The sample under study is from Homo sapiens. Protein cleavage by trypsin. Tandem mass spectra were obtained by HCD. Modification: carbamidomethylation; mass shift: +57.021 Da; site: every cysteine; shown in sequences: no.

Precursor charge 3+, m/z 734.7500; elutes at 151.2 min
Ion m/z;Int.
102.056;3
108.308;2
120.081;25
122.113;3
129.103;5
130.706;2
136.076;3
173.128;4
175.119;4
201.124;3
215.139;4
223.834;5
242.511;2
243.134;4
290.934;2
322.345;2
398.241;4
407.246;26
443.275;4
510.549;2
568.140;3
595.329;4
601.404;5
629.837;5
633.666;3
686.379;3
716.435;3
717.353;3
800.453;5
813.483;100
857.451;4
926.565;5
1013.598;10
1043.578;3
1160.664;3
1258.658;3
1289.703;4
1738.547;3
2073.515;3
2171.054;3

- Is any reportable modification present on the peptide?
  The answer is no.

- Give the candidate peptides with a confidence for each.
  KEKLDSVIEFSIPDSLLIR
ID confidence: 99%
Other candidates: -

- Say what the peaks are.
  175.119 → y1
601.404 → y5
716.435 → y6
813.483 → y7
407.246 → y7++
926.565 → y8
1013.598 → y9
1160.664 → y10
1289.703 → y11
800.453 → b7
595.329 → b10++
398.241 → y7-H2O++
1258.658 → b11-H2O
629.837 → b11-H2O++
686.379 → b12-H2O++
173.128 → internal SI-CO
201.124 → internal SI
215.139 → internal IE-CO
243.134 → internal IE
102.056 → immonium E
120.081 → immonium F